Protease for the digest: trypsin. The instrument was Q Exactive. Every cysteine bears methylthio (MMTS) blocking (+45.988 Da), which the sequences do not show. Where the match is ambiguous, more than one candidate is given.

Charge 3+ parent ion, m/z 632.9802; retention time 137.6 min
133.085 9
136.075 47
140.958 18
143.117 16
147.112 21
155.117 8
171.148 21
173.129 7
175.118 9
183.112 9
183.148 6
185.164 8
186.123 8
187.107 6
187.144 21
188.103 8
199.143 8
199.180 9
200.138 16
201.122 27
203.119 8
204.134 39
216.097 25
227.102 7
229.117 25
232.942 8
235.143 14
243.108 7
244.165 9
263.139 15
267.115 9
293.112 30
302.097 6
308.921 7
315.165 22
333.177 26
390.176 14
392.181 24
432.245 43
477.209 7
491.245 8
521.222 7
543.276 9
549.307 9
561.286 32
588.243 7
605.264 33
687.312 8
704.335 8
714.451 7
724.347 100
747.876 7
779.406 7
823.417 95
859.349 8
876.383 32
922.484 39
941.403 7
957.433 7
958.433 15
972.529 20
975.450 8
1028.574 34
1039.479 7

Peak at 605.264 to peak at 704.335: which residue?
The interval measures 99.071 and matches valine (V), residue mass 99.068.

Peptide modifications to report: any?
Modifications to report: none.

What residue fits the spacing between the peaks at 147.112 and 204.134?
Difference 57.022, in line with glycine (G) (residue mass 57.021).

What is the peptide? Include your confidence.
NTFNQVGDVVVYEVEGK
Conf.: firm
Other contenders: nothing close

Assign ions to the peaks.
m/z 136.08: imm(Y)
m/z 147.11: y1
m/z 171.15: int. VV-CO
m/z 186.12: y2-H2O
m/z 187.11: y2-NH3
m/z 188.10: a2
m/z 199.14: int. VV
m/z 201.12: int. EV-CO
m/z 204.13: y2
m/z 216.10: b2
m/z 229.12: int. EV
m/z 235.14: int. VY-CO
m/z 243.11: int. NQ
m/z 263.14: int. VY
m/z 293.11: int. YE
m/z 315.17: y3-H2O
m/z 333.18: y3
m/z 390.18: int. FNQ
m/z 392.18: int. VYE
m/z 432.25: y4
m/z 477.21: b4
m/z 491.25: int. VVYE
m/z 521.22: int. YEVE
m/z 543.28: y5-H2O
m/z 561.29: y5
m/z 588.24: b5-NH3
m/z 605.26: b5
m/z 687.31: b6-NH3
m/z 704.34: b6
m/z 724.35: y6
m/z 823.42: y7
m/z 859.35: b8-NH3
m/z 876.38: b8
m/z 922.48: y8
m/z 957.43: b9-H2O
m/z 958.43: b9-NH3
m/z 975.45: b9